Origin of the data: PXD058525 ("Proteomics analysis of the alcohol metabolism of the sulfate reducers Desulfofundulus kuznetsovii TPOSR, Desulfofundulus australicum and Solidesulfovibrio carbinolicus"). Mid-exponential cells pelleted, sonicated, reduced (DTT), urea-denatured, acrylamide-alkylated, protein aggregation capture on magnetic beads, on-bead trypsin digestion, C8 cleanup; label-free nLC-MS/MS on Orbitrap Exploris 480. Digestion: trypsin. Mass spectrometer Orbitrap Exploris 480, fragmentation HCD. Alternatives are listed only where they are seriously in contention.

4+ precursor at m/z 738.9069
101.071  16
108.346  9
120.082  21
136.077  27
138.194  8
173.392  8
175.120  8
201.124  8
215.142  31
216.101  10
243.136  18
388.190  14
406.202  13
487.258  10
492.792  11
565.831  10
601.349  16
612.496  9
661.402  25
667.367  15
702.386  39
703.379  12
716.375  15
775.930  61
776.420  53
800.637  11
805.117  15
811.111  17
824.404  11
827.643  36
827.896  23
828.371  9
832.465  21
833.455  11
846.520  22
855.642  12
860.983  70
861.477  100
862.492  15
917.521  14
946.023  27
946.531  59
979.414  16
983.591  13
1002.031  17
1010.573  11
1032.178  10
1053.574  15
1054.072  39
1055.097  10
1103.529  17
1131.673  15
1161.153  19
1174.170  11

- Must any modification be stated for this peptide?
  Negative.

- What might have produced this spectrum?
  ELYVQTLSQGLGLFAMAFHGKPILYR - 0.99

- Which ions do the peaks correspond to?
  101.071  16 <Q immonium>
108.346  9 <?>
120.082  21 <F immonium>
136.077  27 <Y immonium>
138.194  8 <?>
173.392  8 <?>
175.120  8 <y1>
201.124  8 <internal LS>
215.142  31 <a2>
216.101  10 <internal SQ>
243.136  18 <b2>
388.190  14 <b3-H2O>
406.202  13 <b3>
487.258  10 <b4-H2O>
492.792  11 <?>
565.831  10 <y9(2+)>
601.349  16 <y10(2+)>
612.496  9 <?>
661.402  25 <y5>
667.367  15 <?>
702.386  39 <y12(2+)>
703.379  12 <?>
716.375  15 <b6-H2O>
775.930  61 <y13(2+)>
776.420  53 <?>
800.637  11 <?>
805.117  15 <?>
811.111  17 <?>
824.404  11 <?>
827.643  36 <?>
827.896  23 <?>
828.371  9 <?>
832.465  21 <y14(2+)>
833.455  11 <?>
846.520  22 <y7>
855.642  12 <?>
860.983  70 <y15(2+)>
861.477  100 <y15(2+) M+1>
862.492  15 <?>
917.521  14 <y16(2+)>
946.023  27 <y17(2+)>
946.531  59 <y17(2+) M+1>
979.414  16 <?>
983.591  13 <y8>
1002.031  17 <?>
1010.573  11 <?>
1032.178  10 <?>
1053.574  15 <y19(2+)>
1054.072  39 <?>
1055.097  10 <?>
1103.529  17 <?>
1131.673  15 <?>
1161.153  19 <?>
1174.170  11 <?>

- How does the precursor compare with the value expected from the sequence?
  The error is +8.6 ppm relative to the theoretical m/z of 738.9006.

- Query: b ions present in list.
  b2 and b3.

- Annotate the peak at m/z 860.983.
  The peak at m/z 860.983 comes from y15(2+), that is, the last 15 residues (GLFAMAFHGKPILYR), charge 2+.